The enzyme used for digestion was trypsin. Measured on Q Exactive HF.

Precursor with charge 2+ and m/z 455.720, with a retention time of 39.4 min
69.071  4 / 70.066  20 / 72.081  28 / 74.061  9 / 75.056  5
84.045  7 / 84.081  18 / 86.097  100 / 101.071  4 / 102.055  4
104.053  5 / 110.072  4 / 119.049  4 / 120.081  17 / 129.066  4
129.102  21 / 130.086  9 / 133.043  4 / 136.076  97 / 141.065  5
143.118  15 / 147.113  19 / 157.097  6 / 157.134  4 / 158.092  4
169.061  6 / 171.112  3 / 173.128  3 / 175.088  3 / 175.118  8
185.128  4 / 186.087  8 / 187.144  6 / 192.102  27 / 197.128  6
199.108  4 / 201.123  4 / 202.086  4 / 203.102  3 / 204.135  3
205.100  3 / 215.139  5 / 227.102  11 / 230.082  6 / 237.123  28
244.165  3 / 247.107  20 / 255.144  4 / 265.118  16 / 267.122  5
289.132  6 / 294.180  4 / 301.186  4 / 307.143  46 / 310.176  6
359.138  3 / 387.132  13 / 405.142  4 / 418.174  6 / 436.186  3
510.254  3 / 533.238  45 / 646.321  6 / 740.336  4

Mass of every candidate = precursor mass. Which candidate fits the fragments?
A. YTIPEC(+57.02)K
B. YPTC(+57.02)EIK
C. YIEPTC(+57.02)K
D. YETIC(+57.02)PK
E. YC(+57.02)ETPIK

YTIPEC(+57.02)K, choice A.

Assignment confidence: 98%
Ions assigned: imm(L/I) at 86.097, imm(Y) at 136.076, y2 at 307.143, y4 at 533.238, a2 at 237.123, y1-H2O at 129.102, imm(P) at 70.066, b2-H2O at 247.107, y1 at 147.113, imm(K-NH3) at 84.081, b2 at 265.118, internal-PEC(+57.02) at 387.132, internal-PE at 227.102, y1-NH3 at 130.086, imm(T) at 74.061, imm(E-H2O) at 84.045, internal-TI-H2O at 197.128, y2-H2O at 289.132, y3-H2O at 418.174, internal-TI-CO at 187.144, y5 at 646.321, internal-TI at 215.139, y4^2 at 267.122, imm(C(cam)) at 133.043, imm(E) at 102.055, internal-PE-CO at 199.108, y3 at 436.186